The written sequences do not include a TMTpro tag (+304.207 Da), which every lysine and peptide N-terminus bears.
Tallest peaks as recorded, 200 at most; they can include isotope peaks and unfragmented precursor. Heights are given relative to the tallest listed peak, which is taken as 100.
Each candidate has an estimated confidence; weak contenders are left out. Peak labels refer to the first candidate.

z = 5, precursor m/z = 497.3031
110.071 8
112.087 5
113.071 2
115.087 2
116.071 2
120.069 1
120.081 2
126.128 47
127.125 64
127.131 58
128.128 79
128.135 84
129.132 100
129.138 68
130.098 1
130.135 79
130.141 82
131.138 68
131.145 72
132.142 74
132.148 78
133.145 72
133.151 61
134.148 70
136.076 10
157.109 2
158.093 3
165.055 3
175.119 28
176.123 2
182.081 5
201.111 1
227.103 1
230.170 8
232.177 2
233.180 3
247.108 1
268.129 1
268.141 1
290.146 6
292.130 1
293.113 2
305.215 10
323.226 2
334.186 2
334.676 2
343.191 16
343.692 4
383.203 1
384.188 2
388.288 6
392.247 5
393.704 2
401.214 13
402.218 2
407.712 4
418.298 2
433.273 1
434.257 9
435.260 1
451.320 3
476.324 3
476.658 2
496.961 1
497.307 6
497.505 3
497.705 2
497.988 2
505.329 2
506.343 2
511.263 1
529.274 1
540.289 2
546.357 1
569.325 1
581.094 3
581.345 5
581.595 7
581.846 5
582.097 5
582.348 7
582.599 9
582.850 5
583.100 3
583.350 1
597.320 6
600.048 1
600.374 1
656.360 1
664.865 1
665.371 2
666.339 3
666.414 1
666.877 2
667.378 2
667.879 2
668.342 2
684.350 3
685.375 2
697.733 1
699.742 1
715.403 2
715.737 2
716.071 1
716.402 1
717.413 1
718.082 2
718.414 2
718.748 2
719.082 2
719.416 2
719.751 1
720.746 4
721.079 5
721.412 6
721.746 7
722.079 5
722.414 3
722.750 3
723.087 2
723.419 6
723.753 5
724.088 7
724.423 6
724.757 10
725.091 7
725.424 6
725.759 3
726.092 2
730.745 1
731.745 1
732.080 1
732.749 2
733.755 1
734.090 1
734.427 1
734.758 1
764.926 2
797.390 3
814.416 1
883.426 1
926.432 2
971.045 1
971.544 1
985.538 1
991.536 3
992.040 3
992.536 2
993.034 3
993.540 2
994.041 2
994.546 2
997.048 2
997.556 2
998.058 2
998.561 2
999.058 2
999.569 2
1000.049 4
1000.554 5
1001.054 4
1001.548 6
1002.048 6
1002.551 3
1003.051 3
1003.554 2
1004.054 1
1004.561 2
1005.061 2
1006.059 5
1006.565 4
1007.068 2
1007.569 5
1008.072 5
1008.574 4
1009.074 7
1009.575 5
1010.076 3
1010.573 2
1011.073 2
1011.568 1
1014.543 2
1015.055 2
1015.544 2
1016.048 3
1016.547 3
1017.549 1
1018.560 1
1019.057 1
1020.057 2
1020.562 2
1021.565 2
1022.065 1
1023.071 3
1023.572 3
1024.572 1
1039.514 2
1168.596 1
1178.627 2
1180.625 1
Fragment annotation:
* 175.12 = y1
* 401.21 = y3
* 201.11 = y3^2
* 685.38 = y5
* 343.19 = y5^2
* 814.42 = y6
* 407.71 = y6^2
* 392.25 = b1
* 505.33 = b2
* 476.32 = b5^3
* 600.05 = b8^3
* 157.11 = y1-18
* 158.09 = y1-17
* 383.20 = y3-18
* 384.19 = y3-17
* 540.29 = y4-17
* 668.34 = y5-17
* 334.19 = y5-18^2
* 334.68 = y5-17^2
* 797.39 = y6-17
* 926.43 = y7-17
* 1039.51 = y8-17
* 764.93 = y10-17^2
* 497.31 = precursor^5
* 511.26 = internal-EQRP
* 112.09 = imm(R-17)
* 305.22 = whole tag
* 126.13 = reporter
* 127.13 = reporter
* 127.13 = reporter
* 128.13 = reporter
* 128.14 = reporter
* 129.13 = reporter
* 129.14 = reporter
* 130.14 = reporter
* 130.14 = reporter
* 131.14 = reporter
* 131.15 = reporter
* 132.14 = reporter
* 132.15 = reporter
* 133.15 = reporter
* 133.15 = reporter
* 134.15 = reporter
* 176.12 = y1 13C
* 343.69 = y5^2 13C
* 402.22 = y3 13C
* 476.66 = b5^3 13C
* 497.51 = precursor^5 13C
* 497.71 = precursor^5 13C2
Putative peptide: SIKGKLEEQRPER
Chance of being right: 99%
Mods: only the fixed ones | Bonds covered: 7 of 12 | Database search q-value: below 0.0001 | Protein: Translationally-controlled tumor protein (TPT1, P13693)

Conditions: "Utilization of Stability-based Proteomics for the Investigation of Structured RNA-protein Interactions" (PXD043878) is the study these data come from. The sample comes from Homo sapiens. Experimental condition: strain: LNCaP; material: nuclear lysate. The proteins underwent trypsin digestion. Spectra from Orbitrap Exploris 480, fragmentation method HCD.